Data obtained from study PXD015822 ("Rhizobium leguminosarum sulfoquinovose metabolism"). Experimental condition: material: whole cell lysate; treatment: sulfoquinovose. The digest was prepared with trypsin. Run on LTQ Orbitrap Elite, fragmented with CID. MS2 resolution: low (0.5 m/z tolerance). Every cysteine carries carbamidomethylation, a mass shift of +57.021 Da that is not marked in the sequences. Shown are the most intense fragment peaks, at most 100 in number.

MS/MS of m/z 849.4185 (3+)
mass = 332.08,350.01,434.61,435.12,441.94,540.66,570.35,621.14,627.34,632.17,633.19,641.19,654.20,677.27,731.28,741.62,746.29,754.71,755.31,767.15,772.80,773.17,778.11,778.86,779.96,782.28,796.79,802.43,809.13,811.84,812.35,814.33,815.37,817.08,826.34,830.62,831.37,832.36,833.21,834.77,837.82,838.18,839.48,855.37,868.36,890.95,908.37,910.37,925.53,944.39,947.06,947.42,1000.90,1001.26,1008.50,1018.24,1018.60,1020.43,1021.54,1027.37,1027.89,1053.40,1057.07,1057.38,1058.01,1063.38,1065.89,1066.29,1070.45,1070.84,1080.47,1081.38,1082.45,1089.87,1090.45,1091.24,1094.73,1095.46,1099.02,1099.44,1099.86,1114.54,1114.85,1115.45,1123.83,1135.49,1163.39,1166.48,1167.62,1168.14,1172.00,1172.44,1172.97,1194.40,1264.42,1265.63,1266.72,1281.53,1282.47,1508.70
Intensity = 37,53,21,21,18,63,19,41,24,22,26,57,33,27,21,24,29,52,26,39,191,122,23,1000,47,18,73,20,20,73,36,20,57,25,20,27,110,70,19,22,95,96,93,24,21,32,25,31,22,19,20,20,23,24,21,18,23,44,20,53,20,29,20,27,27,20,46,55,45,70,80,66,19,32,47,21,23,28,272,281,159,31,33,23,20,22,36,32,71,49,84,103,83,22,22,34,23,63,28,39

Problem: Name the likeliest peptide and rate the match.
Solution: LVHGSCLASIGAVSNPDHANINDGK
Confidence in the match: 0.99

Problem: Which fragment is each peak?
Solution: 654.20 (b6); 731.28 (y7); 772.80 (y23-H2O 3+); 778.86 (y23 3+); 831.37 (b17-NH3 2+ or b17-H2O 2+); 838.18 (b8); 868.36 (y8); 925.53 (b9); 947.06 (y19 2+); 1070.45 (y21 2+); 1080.47 (y10); 1081.38 (y10 isotope); 1095.46 (b11); 1099.44 (y22 2+); 1114.54 (b22 2+); 1166.48 (b12); 1167.62 (y23 2+); 1172.44 (b23 2+); 1194.40 (y11); 1265.63 (b13); 1266.72 (b13 isotope); 1281.53 (y12); 1282.47 (y12 isotope); 1508.70 (y15)

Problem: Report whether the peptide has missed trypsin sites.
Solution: The peptide contains none.

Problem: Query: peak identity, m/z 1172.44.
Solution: The annotation at m/z 1172.44 is b23 2+, which stands for the first 23 residues (LVHGSCLASIGAVSNPDHANIND), charge 2+.